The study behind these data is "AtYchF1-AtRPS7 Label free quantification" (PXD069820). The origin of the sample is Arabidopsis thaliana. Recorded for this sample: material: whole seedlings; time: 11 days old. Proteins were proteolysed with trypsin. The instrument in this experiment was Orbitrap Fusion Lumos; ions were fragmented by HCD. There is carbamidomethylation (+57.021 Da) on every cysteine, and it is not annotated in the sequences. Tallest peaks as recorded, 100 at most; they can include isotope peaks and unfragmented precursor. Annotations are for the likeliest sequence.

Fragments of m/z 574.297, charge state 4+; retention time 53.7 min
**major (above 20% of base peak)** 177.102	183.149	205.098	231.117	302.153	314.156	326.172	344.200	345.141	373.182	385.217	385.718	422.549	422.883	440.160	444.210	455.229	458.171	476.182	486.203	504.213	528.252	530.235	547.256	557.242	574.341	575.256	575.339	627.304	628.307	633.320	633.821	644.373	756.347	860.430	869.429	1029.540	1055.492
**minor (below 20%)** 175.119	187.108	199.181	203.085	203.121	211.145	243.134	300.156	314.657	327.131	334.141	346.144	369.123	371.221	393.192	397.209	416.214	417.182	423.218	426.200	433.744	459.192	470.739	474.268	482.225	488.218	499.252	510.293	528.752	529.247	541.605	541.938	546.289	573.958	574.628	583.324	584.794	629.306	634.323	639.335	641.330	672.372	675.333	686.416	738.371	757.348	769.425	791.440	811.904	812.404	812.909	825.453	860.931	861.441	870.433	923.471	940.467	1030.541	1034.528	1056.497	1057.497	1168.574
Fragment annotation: y1+ = 175.119 | y3+ = 393.192 | y5+ = 627.304 | y5++ = 314.156 | y6+ = 756.347 | y7+ = 869.429 | y8+ = 940.467 | y8++ = 470.739 | y9+ = 1055.492 | y9++ = 528.252 | y10+ = 1168.574 | y10++ = 584.794 | y11++ = 633.320 | y11+++ = 422.549 | y14++ = 811.904 | y14+++ = 541.605 | y15++ = 860.430 | b2+ = 205.098 | b3+ = 334.141 | b6+ = 672.372 | b7+ = 769.425 | b7++ = 385.217 | b8++ = 433.744 | b9+ = 1029.540 | a2+ = 177.102 | a6+ = 644.373 | int. PL-CO = 183.149 | int. PL = 211.145 | int. EL = 243.134 | int. LDA = 300.156 | int. PLD = 326.172 | int. PLDA = 397.209 | int. PPPY = 455.229 | int. PLDAL = 510.293 | int. PLDALE = 639.335 | y5++ isotope = 314.657 | b7++ isotope = 385.718 | y11+++ isotope = 422.883 | y11+++ 2nd isotope = 423.218 | y9++ isotope = 528.752 | y14+++ isotope = 541.938 | y5+ isotope = 628.307 | y5+ 2nd isotope = 629.306 | y11++ isotope = 633.821 | y11++ 2nd isotope = 634.323 | y6+ isotope = 757.348 | y14++ isotope = 812.404 | y14++ 2nd isotope = 812.909 | y15++ isotope = 860.931 | y7+ isotope = 870.433 | b9+ isotope = 1030.541 | y9+ isotope = 1056.497 | y9+ 2nd isotope = 1057.497
Putative IDs:
1. GFELKPPPYPLDALEPHMSR (prob. 99%)
Modifications: none; Molecular formula: C106H160N26O29S; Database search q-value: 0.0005; Neutral mass: 2293.159 Da; Cleavage: one end was not made by the enzyme; Order not shown by the fragments: G1-F2, L4-K5, P16-H17, M18-S19